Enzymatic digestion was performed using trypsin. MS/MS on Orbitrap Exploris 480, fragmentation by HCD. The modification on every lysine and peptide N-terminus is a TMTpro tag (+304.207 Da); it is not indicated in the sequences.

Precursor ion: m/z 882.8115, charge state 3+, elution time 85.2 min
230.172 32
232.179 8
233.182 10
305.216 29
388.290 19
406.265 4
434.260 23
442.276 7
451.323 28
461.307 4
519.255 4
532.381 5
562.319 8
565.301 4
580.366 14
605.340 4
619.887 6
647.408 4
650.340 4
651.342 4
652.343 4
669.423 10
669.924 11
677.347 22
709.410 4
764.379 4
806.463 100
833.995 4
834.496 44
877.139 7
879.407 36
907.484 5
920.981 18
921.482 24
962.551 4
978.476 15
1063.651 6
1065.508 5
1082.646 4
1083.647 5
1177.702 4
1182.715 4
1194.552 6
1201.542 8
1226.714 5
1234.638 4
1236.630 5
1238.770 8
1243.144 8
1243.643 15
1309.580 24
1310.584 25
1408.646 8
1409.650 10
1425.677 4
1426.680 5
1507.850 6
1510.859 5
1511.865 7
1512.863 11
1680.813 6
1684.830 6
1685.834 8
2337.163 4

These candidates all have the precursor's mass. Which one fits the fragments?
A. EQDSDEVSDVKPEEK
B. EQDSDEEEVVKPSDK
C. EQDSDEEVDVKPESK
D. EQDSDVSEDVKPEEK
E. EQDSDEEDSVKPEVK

(D)
b and y ions matched to peaks: 16 for A, 7 for B, 6 for C, 18 for D and 6 for E.

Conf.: 0.99
Ions assigned: 305.216 whole tag; 406.265 a1; 434.260 b1; 451.323 y1; 532.381 internal VK; 562.319 b2; 580.366 y2; 619.887 y5²⁺; 647.408 internal DVK; 669.423 y6²⁺; 669.924 y6²⁺ M+1; 677.347 b3; 709.410 y3; 764.379 b4; 806.463 y4; 877.139 precursor-NH3³⁺; 879.407 b5; 920.981 b11²⁺; 921.482 b11²⁺ M+1; 978.476 b6; 1065.508 b7; 1194.552 b8; 1238.770 y5; 1309.580 b9; 1310.584 b9 M+1; 1408.646 b10; 1409.650 b10 M+1